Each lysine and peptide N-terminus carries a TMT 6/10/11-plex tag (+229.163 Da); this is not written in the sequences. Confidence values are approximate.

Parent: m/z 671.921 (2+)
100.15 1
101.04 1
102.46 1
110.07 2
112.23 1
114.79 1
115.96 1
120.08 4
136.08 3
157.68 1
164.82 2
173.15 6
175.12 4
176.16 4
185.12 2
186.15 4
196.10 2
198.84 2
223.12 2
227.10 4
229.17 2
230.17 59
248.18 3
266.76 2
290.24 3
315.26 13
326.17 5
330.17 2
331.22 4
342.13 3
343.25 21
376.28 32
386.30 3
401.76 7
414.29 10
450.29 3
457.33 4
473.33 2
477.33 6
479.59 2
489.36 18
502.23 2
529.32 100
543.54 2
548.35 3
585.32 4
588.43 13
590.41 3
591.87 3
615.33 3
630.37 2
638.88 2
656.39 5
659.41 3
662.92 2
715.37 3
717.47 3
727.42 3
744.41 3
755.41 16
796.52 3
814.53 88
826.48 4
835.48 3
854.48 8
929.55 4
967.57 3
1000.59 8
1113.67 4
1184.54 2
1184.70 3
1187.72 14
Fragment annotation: 227.10 = internal-PE | 230.17 = cleaved tag | 315.26 = a1 | 326.17 = internal-PEV | 342.13 = internal-DPE | 343.25 = b1 | 376.28 = y1 | 386.30 = a2 | 414.29 = b2 | 489.36 = y2 | 529.32 = b3 | 588.43 = y3 | 662.92 = p-H2O++ | 717.47 = y4 | 727.42 = a5 | 755.41 = b5 | 796.52 = y5-H2O | 814.53 = y5 | 854.48 = b6 | 929.55 = y6 | 967.57 = b7 | 1000.59 = y7
Possible sequences: {"LADPEVLK": "99%"}
Modifications: only the fixed ones
Matched intensity: 73%
Backbone bonds with an ion: 7 of 7
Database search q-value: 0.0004

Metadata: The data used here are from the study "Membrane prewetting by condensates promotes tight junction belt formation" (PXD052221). Organism of origin: Canis lupus familiaris. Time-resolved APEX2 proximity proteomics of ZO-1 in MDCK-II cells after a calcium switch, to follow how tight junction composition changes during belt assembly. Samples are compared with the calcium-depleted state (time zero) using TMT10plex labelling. APEX2 biotin-phenol labelling, SP3 digestion with trypsin, TMT10plex labelling, high-pH fractionation into 6 fractions, nanoLC on Orbitrap Fusion Lumos, data-dependent acquisition. Experimental condition: strain: MDCK-II. The proteins were cleaved with trypsin. Instrument for these spectra: Orbitrap Fusion Lumos.